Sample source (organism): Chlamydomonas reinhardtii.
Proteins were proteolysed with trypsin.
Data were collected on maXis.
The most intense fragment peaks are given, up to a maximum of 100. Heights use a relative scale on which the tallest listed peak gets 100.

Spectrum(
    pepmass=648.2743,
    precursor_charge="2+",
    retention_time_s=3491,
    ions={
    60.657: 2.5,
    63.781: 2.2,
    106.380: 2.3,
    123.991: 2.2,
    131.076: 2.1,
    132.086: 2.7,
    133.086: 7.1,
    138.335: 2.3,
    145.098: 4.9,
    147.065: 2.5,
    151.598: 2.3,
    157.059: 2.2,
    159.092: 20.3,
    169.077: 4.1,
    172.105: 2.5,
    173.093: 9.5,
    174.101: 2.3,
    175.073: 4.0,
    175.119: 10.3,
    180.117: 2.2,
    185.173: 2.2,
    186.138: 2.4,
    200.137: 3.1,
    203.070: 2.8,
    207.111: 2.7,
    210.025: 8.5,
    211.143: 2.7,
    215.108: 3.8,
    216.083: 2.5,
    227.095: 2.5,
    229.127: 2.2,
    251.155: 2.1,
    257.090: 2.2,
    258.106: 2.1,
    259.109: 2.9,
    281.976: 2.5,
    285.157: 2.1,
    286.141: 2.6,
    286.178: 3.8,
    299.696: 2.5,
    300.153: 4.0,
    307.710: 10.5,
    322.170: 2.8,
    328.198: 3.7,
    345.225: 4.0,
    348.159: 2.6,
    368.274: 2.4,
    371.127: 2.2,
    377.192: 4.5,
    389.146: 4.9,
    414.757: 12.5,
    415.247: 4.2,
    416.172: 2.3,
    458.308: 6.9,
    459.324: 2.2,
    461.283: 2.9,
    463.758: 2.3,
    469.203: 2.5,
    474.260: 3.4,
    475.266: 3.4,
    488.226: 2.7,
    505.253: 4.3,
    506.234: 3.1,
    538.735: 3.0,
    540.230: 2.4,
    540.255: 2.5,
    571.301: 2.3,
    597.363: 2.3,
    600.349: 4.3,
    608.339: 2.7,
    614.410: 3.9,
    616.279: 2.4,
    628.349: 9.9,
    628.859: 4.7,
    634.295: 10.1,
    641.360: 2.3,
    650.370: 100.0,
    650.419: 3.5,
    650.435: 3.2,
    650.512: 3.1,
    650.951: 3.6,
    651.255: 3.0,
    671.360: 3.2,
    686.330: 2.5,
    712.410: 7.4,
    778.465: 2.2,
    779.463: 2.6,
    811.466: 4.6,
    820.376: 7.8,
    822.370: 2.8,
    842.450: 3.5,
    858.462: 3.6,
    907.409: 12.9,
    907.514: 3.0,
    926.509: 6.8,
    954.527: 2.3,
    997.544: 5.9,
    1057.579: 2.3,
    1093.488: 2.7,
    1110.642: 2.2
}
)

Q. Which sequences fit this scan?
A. {"SDWSWEQAMR": "very high, 99%"}

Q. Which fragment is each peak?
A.
* 159.092 = immonium W
* 907.409 = y7
* 175.119 = y1
* 634.295 = y5
* 820.376 = y6
* 389.146 = b3
* 377.192 = y3
* 505.253 = y4
* 175.073 = a2
* 538.735 = y8-NH3^2
* 1093.488 = y8
* 488.226 = y4-NH3

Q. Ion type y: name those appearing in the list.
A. y1, y3, y4, y5, y6, y7 and y8.

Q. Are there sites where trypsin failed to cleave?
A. No site was missed.